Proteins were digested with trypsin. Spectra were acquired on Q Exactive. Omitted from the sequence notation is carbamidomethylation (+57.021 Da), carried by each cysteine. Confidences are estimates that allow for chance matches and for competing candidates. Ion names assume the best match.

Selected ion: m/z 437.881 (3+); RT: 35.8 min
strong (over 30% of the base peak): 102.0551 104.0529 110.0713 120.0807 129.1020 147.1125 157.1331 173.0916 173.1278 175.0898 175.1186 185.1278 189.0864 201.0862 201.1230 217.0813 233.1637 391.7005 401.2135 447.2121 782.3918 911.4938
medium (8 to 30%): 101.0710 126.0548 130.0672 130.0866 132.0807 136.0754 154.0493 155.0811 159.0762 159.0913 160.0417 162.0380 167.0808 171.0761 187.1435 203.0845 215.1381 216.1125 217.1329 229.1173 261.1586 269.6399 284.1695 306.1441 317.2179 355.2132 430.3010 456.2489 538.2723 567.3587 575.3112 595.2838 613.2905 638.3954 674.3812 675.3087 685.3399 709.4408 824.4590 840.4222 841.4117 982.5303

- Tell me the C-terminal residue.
  Arginine [R].

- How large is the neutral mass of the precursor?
  Neutral mass = 3 × (m/z − 1.00728) = 1310.621 Da.

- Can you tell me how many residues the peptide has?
  Peptide length = 11 residues.

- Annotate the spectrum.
  m/z 102.0551: imm(E)
m/z 110.0713: imm(H)
m/z 120.0807: imm(F)
m/z 175.1186: y(1)
m/z 189.0864: a(2)
m/z 217.0813: b(2)
m/z 269.6399: y(4)^2+
m/z 391.7005: y(6)^2+
m/z 401.2135: y(3)
m/z 447.2121: b(8)-H2O^2+
m/z 538.2723: y(4)
m/z 685.3399: y(5)
m/z 782.3918: y(6)

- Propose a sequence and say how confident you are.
  SEALEPFHPER (98%)

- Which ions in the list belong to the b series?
  b2.

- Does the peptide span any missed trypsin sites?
  The peptide contains none.

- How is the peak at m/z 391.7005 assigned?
  The peak at m/z 391.7005 belongs to y(6)^2+, i.e. the last 6 residues (PFHPER), charge 2+.